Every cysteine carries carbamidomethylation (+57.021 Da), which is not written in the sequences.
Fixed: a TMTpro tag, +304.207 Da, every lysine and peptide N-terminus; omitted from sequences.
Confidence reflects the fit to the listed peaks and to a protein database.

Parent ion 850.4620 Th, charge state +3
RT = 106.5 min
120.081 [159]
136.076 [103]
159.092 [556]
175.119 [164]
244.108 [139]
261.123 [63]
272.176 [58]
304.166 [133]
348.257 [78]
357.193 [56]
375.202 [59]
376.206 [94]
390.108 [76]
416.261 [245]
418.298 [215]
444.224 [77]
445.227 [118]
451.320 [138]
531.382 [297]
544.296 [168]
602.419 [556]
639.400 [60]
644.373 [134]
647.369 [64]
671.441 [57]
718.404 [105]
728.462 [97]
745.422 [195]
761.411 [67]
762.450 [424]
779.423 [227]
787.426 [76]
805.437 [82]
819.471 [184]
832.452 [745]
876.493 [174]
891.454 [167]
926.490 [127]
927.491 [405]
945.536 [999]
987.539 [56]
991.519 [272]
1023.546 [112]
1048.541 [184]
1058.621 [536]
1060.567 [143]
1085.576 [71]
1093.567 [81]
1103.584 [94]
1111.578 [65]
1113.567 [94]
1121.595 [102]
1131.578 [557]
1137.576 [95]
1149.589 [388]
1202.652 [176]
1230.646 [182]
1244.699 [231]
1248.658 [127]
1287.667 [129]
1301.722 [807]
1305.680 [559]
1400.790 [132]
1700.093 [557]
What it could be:
  ILACGGDGTVGWILSTLDQLR - 99%
Chemical formula: C106[13C]7H186N28[15N]2O34S; Error: -0.1 ppm; Intensity explained: 69%; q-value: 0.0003; Measured neutral mass: 2548.364 Da; Order not fixed by the main ion series: L17-D18, Q19-L20
Ion assignments: 159.092 imm(W); 175.119 y1; 244.108 internal-GW; 357.193 internal-GWI; 390.108 internal-CGGD; 416.261 y3; 418.298 b1; 444.224 internal-TVGW; 531.382 b2; 602.419 b3; 644.373 y5; 745.422 y6; 762.450 b4; 819.471 b5; 832.452 y7; 876.493 b6; 945.536 y8; 991.519 b7; 1048.541 b8; 1058.621 y9; 1121.595 a9; 1131.578 b9-H2O; 1149.589 b9; 1230.646 b10-H2O; 1244.699 y10; 1248.658 b10; 1287.667 b11-H2O; 1301.722 y11; 1305.680 b11; 1400.790 y12

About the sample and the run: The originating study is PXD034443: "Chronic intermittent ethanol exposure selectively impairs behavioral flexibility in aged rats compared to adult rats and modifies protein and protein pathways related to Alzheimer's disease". Biological source: Rattus norvegicus. Recorded for this sample: material: hippocampus; time: young adult (8 weeks old at start); tmt mix: ethanol gavage and water gavage rats; fraction: 19. The digest was prepared with trypsin. The peptides were measured on Q Exactive HF.